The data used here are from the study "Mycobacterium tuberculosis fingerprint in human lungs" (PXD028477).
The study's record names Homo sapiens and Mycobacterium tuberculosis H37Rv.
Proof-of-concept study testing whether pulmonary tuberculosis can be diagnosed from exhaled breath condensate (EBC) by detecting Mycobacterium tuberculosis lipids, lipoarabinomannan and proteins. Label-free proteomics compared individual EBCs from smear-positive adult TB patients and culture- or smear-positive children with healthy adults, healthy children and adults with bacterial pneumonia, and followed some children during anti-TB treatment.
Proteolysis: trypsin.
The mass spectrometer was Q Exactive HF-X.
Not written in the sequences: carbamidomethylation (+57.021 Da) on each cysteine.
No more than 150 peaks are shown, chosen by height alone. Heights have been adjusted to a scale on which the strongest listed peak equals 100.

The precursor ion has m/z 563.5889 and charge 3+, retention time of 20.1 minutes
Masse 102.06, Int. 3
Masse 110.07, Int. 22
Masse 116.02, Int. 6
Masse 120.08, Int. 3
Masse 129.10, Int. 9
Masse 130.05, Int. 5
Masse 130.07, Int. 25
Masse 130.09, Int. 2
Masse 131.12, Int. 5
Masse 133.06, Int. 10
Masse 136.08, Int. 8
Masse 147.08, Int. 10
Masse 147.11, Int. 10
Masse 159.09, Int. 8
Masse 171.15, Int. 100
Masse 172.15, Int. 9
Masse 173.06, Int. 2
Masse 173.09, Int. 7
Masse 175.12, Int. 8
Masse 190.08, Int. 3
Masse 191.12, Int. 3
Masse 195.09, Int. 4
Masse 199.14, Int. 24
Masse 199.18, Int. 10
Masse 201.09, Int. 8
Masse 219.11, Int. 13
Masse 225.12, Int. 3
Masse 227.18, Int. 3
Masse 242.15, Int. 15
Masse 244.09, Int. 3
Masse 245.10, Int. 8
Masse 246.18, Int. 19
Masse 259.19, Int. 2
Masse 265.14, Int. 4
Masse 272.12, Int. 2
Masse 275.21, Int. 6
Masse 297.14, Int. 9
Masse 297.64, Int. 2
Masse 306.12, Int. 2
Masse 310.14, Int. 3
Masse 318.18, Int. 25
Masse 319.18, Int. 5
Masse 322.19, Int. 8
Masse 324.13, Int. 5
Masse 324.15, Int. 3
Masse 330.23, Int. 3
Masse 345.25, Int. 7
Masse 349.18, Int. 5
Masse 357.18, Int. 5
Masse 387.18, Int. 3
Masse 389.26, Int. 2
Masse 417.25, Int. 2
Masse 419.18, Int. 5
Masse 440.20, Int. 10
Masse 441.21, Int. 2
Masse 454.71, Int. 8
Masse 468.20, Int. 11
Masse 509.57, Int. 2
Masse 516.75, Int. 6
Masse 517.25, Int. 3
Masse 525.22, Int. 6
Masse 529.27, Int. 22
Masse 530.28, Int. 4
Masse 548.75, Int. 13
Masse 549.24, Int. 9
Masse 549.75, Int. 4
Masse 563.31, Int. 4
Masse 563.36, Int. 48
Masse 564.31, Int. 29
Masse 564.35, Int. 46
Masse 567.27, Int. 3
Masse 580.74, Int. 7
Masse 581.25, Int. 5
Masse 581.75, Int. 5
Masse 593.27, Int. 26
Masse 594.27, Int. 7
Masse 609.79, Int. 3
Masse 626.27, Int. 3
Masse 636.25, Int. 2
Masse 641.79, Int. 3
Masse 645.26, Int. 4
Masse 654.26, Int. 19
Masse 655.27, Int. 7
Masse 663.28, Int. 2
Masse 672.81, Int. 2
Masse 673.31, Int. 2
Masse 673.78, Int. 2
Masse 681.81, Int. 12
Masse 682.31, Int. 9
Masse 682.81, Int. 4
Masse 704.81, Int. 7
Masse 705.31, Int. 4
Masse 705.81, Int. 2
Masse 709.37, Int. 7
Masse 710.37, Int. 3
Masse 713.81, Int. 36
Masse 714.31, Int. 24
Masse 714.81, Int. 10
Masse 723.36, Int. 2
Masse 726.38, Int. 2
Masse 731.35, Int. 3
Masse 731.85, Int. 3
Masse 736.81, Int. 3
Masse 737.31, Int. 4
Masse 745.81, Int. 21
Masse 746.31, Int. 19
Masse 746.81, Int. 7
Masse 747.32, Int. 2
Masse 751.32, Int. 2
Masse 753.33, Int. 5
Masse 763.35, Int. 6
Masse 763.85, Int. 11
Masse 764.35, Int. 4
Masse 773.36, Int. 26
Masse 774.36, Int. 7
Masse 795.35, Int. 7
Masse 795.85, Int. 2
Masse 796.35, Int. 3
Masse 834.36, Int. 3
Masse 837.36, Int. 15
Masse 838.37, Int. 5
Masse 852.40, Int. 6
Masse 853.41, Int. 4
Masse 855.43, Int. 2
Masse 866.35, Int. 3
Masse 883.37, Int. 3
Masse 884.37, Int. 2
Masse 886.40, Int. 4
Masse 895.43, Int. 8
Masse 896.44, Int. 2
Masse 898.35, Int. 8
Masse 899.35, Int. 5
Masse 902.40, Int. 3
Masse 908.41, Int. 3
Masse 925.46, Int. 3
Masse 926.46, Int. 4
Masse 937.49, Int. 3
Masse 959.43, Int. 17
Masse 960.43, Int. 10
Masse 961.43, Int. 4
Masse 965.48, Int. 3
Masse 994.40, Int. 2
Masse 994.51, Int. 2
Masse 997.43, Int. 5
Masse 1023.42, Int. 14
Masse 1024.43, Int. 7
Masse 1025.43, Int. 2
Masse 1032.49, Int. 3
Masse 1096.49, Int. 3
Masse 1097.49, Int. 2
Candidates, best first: {"VVGSWHGEPM[Oxidation]PM[Oxidation]SSR": "confident, 99%"}
Mods: oxidation on M10 and oxidation on M12
Calculated mass: 1687.7447 Da
Error: +0.1 ppm
Explained intensity: 50%
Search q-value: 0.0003
Species: Mycobacterium tuberculosis
Neutral mass: 1687.745 Da
Peak annotations:
  102.06 imm. E
  110.07 imm. H
  159.09 imm. W
  171.15 a2
  172.15 a2 13C
  175.12 y1
  199.14 b2
  265.14 y5-CH4SO++
  297.14 y5++
  297.64 y5++ 13C
  306.12 internal HGE-H2O
  324.13 internal HGE
  349.18 y3
  387.18 y7-CH4SO++
  419.18 y7++
  468.20 internal GSWH
  529.27 b5
  530.28 b5 13C
  548.75 b10++
  549.24 b10++ 13C
  549.75 b10++ 13C2
  580.74 y10++
  581.25 y10++ 13C
  581.75 y10++ 13C2
  593.27 y5
  594.27 y5 13C
  641.79 y11-CH4SO++
  673.78 y11++
  713.81 y13-CH4SO++
  714.31 y13-CH4SO++ 13C
  714.81 y13-CH4SO++ 13C2
  723.36 b7
  736.81 y13-H2O++
  737.31 y13-H2O++ 13C
  745.81 y13++
  746.31 y13++ 13C
  746.81 y13++ 13C2
  747.32 y13++ 13C3
  763.35 y14-CH4SO++
  763.85 y14-CH4SO++ 13C
  764.35 y14-CH4SO++ 13C2
  773.36 y7-CH4SO
  774.36 y7-CH4SO 13C
  795.35 y14++
  795.85 y14++ 13C
  796.35 y14++ 13C2
  837.36 y7
  838.37 y7 13C
  852.40 b8
  853.41 b8 13C
  902.40 y8-CH4SO
  959.43 y9-CH4SO
  960.43 y9-CH4SO 13C
  961.43 y9-CH4SO 13C2
  1023.42 y9
  1024.43 y9 13C
  1025.43 y9 13C2
  1032.49 b10-CH4SO
  1096.49 b10
  1097.49 b10 13C